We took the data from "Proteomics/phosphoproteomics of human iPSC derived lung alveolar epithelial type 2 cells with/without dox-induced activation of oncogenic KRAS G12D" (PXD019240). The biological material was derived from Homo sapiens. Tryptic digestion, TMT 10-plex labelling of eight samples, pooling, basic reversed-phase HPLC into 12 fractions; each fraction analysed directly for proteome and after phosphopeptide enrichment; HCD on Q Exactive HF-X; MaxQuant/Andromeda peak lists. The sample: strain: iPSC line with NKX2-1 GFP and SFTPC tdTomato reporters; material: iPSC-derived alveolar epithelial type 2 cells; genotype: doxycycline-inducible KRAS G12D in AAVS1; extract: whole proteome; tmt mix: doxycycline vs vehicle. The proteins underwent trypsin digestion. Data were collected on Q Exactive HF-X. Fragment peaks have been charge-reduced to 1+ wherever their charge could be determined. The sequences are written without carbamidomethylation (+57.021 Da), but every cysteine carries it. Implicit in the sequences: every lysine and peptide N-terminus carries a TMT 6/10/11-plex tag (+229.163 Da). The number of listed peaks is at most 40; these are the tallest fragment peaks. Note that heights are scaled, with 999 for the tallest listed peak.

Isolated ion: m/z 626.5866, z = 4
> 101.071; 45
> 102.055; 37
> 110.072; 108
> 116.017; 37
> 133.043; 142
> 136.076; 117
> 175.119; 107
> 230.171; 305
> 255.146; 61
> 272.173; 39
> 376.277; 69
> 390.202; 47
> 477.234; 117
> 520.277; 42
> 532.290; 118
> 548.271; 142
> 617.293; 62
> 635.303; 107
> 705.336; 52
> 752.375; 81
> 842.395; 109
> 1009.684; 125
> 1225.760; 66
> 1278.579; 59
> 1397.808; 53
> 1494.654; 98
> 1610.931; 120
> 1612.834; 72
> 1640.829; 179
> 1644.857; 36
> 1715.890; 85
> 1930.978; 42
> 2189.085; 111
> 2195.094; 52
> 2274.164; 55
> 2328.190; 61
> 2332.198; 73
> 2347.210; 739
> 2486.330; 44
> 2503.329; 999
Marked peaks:
| m/z | ion |
|---|---|
| 376.28 | y1 +K |
| 1009.68 | y4 +KYL |
| 1225.76 | y6 +TD |
| 1397.81 | y8 +GD |
| 1610.93 | y10 +GR |
| 1278.58 | b11 |
| 1494.65 | b13 +TD |
| 2503.33 | precursor |
| 102.06 | imm. E |
| 136.08 | imm. Y |
| 230.17 | tag ion |
Interpretation: EGSSSSEGRGDTDKYLK, probability 90%
Molecular formula: C97[13C]12H178N25[15N]3O38 | Calculated monoisotopic mass: 2502.3170 Da | Bond coverage: 5 of 16 | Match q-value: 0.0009 | Taxon: Homo sapiens | Order not shown by the fragments: E1-E7, G8-R9, G10-D11, T12-D13, K14-L16